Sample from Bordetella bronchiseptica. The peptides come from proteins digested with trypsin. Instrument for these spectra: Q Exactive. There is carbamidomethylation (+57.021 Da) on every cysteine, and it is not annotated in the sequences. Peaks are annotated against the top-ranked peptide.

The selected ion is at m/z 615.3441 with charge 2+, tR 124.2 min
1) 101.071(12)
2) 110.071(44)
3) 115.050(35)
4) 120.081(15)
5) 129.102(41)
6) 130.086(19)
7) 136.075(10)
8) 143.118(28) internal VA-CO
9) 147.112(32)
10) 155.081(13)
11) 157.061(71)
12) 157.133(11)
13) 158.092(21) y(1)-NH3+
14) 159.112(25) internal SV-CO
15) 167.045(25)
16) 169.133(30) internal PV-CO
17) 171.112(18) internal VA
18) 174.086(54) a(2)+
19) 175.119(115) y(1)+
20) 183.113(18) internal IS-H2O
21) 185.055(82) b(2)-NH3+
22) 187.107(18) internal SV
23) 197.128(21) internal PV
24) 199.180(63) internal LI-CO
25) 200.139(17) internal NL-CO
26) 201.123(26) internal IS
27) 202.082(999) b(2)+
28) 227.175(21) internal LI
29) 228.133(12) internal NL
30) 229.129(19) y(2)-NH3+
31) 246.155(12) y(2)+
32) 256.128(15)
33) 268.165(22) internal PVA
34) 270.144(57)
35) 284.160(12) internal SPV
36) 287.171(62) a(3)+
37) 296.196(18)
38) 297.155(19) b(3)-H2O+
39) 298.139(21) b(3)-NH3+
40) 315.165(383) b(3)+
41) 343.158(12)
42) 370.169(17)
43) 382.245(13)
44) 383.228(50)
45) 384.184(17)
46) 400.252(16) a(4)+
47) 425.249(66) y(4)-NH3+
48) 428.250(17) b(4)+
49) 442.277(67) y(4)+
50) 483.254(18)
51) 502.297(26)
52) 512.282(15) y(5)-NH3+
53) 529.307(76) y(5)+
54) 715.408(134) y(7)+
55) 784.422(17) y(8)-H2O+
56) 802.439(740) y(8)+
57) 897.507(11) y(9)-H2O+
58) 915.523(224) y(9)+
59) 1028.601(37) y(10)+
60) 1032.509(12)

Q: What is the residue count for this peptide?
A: 12 residues.

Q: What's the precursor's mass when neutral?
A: 1228.674 Da, found by subtracting 1.00728 from the m/z and multiplying the difference by 2.

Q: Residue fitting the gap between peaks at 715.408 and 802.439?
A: The gap equals 87.031 and corresponds to serine (S), which has a residue mass of 87.032.

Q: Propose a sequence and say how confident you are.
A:
  SNLISVSSPVAR (very high)

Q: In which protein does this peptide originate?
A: Transcription elongation factor GreA (greA, A0ABR4R8V1), residues 245 to 256.

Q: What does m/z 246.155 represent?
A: m/z: 246.155 | Ion: y(2)+ | Description: the last 2 residues (AR), charge 1+

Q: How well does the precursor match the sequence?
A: Calculated m/z: 615.3461; error: -3.2 ppm.

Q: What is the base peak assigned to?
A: m/z 202.082 is labelled b(2)+, which refers to the first 2 residues (SN), charge 1+.